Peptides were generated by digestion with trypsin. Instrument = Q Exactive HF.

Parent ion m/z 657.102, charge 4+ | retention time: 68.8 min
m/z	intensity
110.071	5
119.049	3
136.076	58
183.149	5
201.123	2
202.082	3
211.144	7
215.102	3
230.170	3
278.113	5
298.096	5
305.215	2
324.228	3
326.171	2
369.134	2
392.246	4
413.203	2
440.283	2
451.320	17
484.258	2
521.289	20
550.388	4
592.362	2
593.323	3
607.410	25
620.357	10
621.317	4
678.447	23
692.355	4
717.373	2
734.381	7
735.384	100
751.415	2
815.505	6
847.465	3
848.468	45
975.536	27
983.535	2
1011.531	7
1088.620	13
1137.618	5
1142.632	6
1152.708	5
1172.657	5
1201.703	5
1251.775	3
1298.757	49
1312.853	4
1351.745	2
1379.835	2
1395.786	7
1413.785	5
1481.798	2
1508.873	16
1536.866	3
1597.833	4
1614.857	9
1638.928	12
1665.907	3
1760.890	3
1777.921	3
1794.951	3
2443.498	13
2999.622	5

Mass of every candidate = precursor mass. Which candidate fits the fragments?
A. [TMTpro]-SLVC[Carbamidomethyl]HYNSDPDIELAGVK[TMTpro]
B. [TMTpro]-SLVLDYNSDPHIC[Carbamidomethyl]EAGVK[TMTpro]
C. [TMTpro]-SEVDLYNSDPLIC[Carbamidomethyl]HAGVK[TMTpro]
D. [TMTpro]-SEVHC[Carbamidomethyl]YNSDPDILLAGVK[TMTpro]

C = [TMTpro]-SEVDLYNSDPLIC[Carbamidomethyl]HAGVK[TMTpro]. b and y ions with a match: 6 for A, 6 for B, 18 for C and 7 for D.

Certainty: 99%
Fragment annotation: 735.384 (b4+); 136.076 (Imm-Y); 1298.757 (y9+); 848.468 (b5+); 975.536 (y6+); 607.410 (y3+); 678.447 (y4+); 521.289 (b2+); 451.320 (y1+); 1088.620 (y7+); 620.357 (b3+); 1614.857 (y12+); 1011.531 (b6+); 211.144 (internal-PL); 815.505 (y5+); 298.096 (internal-C[Carbamidomethyl]H); 1201.703 (y8+); 1413.785 (y10+); 183.149 (internal-PL-CO); 110.071 (Imm-H); 278.113 (internal-YN); 692.355 (internal-PLIC[Carbamidomethyl]HA); 621.317 (internal-PLIC[Carbamidomethyl]H); 1597.833 (y12-NH3+); 392.246 (b1+); 550.388 (y2+); 202.082 (internal-NS); 1777.921 (y13+); 324.228 (internal-PLI); 215.102 (internal-VD); 1760.890 (y13-NH3+); 369.134 (internal-C[Carbamidomethyl]HA); 305.215 (cleaved tag); 484.258 (internal-PLIC[Carbamidomethyl]); 326.171 (internal-DPL); 592.362 (a3+); 983.535 (a6+); 413.203 (internal-SDPL); 717.373 (b4-H2O+)